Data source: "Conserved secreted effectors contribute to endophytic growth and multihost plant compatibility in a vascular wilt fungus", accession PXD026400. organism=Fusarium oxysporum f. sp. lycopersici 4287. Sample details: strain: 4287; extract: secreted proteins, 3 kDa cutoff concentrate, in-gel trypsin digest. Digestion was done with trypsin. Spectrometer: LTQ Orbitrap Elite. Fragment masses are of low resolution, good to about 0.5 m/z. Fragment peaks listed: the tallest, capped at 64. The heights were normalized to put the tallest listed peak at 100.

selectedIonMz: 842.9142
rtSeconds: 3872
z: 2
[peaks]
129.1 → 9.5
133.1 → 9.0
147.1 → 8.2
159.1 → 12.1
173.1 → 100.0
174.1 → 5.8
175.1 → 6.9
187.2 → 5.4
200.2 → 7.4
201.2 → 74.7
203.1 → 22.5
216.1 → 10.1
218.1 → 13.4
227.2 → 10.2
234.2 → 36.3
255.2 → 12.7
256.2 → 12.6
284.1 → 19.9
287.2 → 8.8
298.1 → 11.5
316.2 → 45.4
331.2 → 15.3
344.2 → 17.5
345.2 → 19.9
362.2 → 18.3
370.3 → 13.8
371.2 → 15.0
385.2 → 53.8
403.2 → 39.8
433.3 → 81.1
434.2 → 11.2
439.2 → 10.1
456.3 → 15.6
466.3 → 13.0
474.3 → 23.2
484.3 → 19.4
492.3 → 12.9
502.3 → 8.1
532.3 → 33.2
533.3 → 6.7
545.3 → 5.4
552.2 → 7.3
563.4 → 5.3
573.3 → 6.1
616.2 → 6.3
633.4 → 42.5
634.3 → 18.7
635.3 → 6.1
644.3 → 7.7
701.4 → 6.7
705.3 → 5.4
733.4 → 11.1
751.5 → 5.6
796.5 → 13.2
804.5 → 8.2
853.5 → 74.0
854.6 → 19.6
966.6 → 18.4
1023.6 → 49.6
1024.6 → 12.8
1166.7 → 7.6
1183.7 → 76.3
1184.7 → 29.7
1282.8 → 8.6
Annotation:
173.1	a2
433.3	y4
1183.7	y11
201.2	b2
853.5	y8
385.2	b4-H2O
1023.6	y10
316.2	b3
633.4	y6
403.2	b4
234.2	y2
532.3	y5
1184.7	y11 13C
474.3	a5
345.2	y3-NH3
854.6	y8 13C
484.3	b5-H2O
966.6	y9
362.2	y3
344.2	y3-H2O
796.5	y7
1024.6	y10 13C
298.1	b3-H2O
434.2	y4 13C
216.1	y2-H2O
129.1	y1-H2O
1282.8	y12
804.5	a8
147.1	y1
502.3	b5
644.3	b6-H2O
1166.7	y11-NH3
533.3	y5 13C
701.4	b7-H2O
Possible identities:
* SLDSVC[Carbamidomethyl]GLGYTVAQSK - near certain
Elemental formula: C71H117N19O26S
Matched intensity: 76%
Bond coverage: 14 of 15
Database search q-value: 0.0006
Source protein: Putative peptidase domain-containing protein (FOXG_11712, A0A0J9WR72)
Taxon: Fusarium oxysporum
Precursor neutral mass: 1683.814 Da
Order not fixed by the main ion series: S1-L2